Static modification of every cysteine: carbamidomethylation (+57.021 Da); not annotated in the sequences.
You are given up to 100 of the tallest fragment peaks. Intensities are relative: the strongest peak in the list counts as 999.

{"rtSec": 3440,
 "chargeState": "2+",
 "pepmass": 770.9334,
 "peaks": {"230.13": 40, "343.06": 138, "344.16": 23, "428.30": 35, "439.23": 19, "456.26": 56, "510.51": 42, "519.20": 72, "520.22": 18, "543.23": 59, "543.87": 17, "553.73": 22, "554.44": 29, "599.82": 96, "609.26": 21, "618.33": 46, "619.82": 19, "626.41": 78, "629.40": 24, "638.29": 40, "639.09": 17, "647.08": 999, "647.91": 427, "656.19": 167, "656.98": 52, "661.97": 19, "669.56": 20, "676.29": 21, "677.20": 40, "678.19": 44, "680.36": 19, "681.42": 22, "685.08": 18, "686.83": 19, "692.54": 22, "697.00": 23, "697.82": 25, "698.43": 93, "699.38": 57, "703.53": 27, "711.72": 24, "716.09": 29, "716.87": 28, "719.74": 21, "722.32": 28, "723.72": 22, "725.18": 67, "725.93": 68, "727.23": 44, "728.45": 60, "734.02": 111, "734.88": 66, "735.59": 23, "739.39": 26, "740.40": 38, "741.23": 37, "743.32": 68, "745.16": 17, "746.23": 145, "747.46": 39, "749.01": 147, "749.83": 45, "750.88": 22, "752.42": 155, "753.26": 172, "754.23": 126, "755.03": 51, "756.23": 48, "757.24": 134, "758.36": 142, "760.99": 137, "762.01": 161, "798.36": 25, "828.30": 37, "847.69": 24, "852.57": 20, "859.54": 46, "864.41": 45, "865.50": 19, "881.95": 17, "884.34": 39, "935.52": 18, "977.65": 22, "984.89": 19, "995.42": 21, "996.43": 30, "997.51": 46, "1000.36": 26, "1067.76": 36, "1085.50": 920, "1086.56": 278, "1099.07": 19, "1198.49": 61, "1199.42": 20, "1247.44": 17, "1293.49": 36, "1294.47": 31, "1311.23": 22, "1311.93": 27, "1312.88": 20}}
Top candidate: TQLLPELQVSHNR[+6.0201], 99%
PTMs: a heavy SILAC label on R13 | Elemental formula: C60[13C]6H111N21O21 | Mass error: +3.7 ppm | Matched intensity: 31% | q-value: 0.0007 | Protein match: Importin-11 (Ipo11, Q8K2V6) | Precursor neutral mass: 1539.852 Da | Order not fixed by the main ion series: T1-Q2, P5-L7, S10-R13
Ions assigned: y9 = 1085.50 | y9+i = 1086.56 | y11^2 = 656.19 | prec-H2O^2 = 762.01 | y6 = 746.23 | b3 = 343.06 | y10^2 = 599.82 | y4 = 519.20 | y10 = 1198.49 | b4 = 456.26 | y5 = 618.33 | b2 = 230.13 | y10+i = 1199.42 | y4+i = 520.22

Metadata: Sample: Mus musculus. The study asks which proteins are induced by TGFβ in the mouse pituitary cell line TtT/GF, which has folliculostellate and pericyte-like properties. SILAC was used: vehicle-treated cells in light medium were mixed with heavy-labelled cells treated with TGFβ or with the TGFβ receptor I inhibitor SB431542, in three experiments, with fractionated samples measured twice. Peptides were generated by digestion with trypsin. The instrument was LTQ Orbitrap. MS2 resolution: low (0.5 m/z tolerance).